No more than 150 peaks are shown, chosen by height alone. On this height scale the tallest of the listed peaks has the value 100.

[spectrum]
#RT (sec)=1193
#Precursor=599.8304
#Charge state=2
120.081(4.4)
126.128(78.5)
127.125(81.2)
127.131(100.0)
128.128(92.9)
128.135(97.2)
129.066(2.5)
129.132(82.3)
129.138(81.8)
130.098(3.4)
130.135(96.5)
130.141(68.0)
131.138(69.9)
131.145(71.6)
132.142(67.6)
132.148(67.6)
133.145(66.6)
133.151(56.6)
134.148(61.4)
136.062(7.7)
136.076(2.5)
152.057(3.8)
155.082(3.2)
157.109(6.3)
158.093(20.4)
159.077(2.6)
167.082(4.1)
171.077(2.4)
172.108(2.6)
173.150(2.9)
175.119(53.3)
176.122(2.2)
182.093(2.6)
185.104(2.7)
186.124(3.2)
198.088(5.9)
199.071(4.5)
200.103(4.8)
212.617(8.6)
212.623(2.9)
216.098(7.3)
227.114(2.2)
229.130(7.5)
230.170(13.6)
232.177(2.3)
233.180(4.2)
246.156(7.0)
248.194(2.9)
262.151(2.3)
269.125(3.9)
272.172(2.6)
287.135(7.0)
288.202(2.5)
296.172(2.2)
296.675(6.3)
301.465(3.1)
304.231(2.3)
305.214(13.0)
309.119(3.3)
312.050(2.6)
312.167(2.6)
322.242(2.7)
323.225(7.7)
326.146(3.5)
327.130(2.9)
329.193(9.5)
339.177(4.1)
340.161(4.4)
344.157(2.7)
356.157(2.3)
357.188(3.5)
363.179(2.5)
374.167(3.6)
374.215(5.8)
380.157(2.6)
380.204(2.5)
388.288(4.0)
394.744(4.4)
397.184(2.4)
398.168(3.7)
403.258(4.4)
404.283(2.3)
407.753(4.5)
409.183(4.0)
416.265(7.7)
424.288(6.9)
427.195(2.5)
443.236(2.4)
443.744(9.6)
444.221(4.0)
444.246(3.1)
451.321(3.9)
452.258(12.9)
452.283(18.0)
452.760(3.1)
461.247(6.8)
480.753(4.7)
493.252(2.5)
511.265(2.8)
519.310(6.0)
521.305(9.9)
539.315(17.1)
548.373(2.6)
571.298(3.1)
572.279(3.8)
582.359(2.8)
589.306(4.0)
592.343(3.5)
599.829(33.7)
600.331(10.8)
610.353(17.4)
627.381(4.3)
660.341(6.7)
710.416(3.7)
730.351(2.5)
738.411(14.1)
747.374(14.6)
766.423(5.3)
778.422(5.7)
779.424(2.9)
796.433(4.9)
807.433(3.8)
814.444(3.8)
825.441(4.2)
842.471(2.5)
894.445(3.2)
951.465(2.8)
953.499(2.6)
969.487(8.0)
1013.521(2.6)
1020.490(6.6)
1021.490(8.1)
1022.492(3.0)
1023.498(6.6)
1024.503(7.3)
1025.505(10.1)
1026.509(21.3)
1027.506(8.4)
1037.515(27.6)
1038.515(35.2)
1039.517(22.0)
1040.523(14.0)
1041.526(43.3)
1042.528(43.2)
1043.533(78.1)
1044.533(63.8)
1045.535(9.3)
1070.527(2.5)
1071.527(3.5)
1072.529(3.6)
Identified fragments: immonium F = 120.081, tag reporter = 126.128, tag reporter = 127.125, tag reporter = 127.131, tag reporter = 128.128, tag reporter = 128.135, tag reporter = 129.132, tag reporter = 129.138, tag reporter = 130.135, tag reporter = 130.141, tag reporter = 131.138, tag reporter = 131.145, tag reporter = 132.142, tag reporter = 132.148, tag reporter = 133.145, tag reporter = 133.151, tag reporter = 134.148, y1-H2O = 157.109, y1-NH3 = 158.093, y1 = 175.119, y1 isotope = 176.122, y2-NH3 = 229.130, y2 = 246.156, internal-SAQ-H2O = 269.125, internal-SAQ = 287.135, whole tag = 305.214, internal-QSQ-H2O = 326.146, internal-QSQ = 344.157, y3-NH3 = 357.188, internal-SAQS = 374.167, y3 = 374.215, a1 = 424.288, y4-H2O = 443.236, y4-NH3 = 444.221, b1 = 452.283, y4 = 461.247, b2-H2O = 521.305, b2 = 539.315, y5-H2O = 571.298, y5-NH3 = 572.279, a3 = 582.359, y5 = 589.306, b3-H2O = 592.343, parent++ = 599.829, parent++ isotope = 600.331, b3 = 610.353, y6 = 660.341, a4 = 710.416, y7-NH3 = 730.351, b4 = 738.411, y7 = 747.374, b5-H2O = 807.433, b5 = 825.441, b6 = 953.499
Putative peptide: (tmtpro)-FSAQSQAR (prob. 99%)
Calculated mass: 1197.6427 Da
Mass error: +3.0 ppm
Observed mass: 1197.646 Da
Stretches of unproven order: none

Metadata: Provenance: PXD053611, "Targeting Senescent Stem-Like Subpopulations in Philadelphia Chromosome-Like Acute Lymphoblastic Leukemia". Source organism: Mus musculus. Proteins were proteolysed with trypsin. Spectra were acquired by HCD fragmentation; the instrument was Q Exactive HF.